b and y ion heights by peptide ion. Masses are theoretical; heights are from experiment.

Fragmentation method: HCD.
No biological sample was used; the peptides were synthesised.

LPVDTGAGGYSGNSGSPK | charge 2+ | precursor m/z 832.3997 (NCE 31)
147.113	10	y1
211.144	91	b2
244.166	89	y2
310.213	26	b3
331.198	11	y3
388.219	15	y4
425.239	49	b4
475.251	17	y5
526.287	23	b5
541.249	24	y12^2
583.309	12	b6
589.294	8	y6
646.315	21	y7
654.346	15	b7
711.367	9	b8
733.348	36	y8
775.858	100	y17^2
896.411	14	y9
931.452	5	b10
953.432	30	y10
1010.454	88	y11
1018.484	5	b11
1081.491	30	y12
1138.512	77	y13
1189.548	4	b13
1239.560	53	y14
1354.587	75	y15
1420.634	7	b16
1453.655	36	y16
1550.708	5	y17

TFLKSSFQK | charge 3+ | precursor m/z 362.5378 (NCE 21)
147.113	6	y1
211.624	1	y3^2
245.655	1	b4^2
249.123	14	b2
255.140	1	y4^2
275.171	3	y2
298.656	1	y5^2
362.207	21	b3
362.703	34	y6^2
419.245	100	y7^2
422.240	5	y3
492.779	84	y8^2
509.272	6	y4
596.304	51	y5
724.399	19	y6
837.483	2	y7

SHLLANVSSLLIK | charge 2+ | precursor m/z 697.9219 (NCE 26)
147.113	11	y1
225.098	100	b2
260.197	9	y2
338.182	85	b3
373.281	5	y3
451.266	35	b4
486.365	1	y4
511.785	3	b10^2
522.303	20	b5
568.327	6	b11^2
573.397	3	y5
585.876	2	y11^2
624.869	1	b12^2
636.346	5	b6
654.406	14	y12^2
660.429	13	y6
735.415	9	b7
759.497	7	y7
822.447	2	b8
873.540	23	y8
909.479	3	b9
944.578	49	y9
1022.563	6	b10
1057.662	60	y10
1135.647	10	b11
1170.746	58	y11
1248.731	4	b12